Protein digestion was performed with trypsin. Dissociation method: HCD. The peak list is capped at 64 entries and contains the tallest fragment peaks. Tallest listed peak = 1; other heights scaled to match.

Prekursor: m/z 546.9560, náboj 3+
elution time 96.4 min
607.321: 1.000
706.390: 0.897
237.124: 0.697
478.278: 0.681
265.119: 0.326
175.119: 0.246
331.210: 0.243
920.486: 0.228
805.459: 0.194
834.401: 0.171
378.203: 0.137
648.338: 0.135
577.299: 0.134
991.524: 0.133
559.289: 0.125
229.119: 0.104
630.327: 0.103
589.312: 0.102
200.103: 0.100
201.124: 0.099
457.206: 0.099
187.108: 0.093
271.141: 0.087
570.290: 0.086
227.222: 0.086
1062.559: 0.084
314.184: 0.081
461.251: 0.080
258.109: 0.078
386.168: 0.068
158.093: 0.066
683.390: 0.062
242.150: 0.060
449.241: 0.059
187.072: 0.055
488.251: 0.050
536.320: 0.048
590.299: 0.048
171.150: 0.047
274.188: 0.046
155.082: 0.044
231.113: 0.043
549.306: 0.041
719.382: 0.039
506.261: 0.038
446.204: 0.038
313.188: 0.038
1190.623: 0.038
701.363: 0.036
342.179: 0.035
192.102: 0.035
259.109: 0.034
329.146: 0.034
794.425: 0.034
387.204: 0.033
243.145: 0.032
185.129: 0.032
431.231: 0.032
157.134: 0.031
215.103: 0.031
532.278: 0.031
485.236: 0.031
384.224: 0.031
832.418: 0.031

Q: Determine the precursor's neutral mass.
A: The neutral mass is 1637.846 Da, from (m/z − 1.00728) × 3.

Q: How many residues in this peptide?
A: It contains 16 residues.

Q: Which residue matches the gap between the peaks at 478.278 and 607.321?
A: The step is 129.043; glutamate (E) has residue mass 129.043 and matches it.

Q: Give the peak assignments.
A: 607.321 [y(5)], 706.390 [y(6)], 237.124 [a(2)], 478.278 [y(4)], 265.119 [b(2)], 175.119 [y(1)], 331.210 [y(3)], 920.486 [y(8)], 805.459 [y(7)], 834.401 [b(9)], 378.203 [b(3)], 648.338 [b(7)], 577.299 [b(6)], 991.524 [y(9)], 559.289 [b(6)-H2O], 229.119 [int VE], 630.327 [b(7)-H2O], 589.312 [y(5)-H2O], 200.103 [int AGA], 201.124 [int VE-CO], 187.108 [int DV-CO], 271.141 [int AGAA], 1062.559 [y(10)], 314.184 [y(3)-NH3], 461.251 [y(4)-NH3], 258.109 [int AAD], 158.093 [y(1)-NH3], 242.150 [int LAG], 449.241 [b(4)], 187.072 [int AD], 488.251 [b(5)-H2O], 590.299 [y(5)-NH3], 274.188 [y(2)], 549.306 [a(6)], 506.261 [b(5)], 313.188 [int LAGA], 1190.623 [y(12)], 701.363 [b(8)-H2O], 329.146 [int AAAD], 185.129 [int LA], 431.231 [b(4)-H2O], 157.134 [int LA-CO], 215.103 [int DV]

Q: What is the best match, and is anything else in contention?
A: TYLAGAAADVVEFGVR (99%)

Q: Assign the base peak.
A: For m/z 607.321, the assignment is y(5): the last 5 residues (EFGVR), charge 1+.

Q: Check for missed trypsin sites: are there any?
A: No, none.

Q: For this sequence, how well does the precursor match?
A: The m/z calculates to 546.9544, so the error is +3.0 ppm.

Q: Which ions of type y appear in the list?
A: y1, y2, y3, y4, y5, y6, y7, y8, y9, y10 and y12.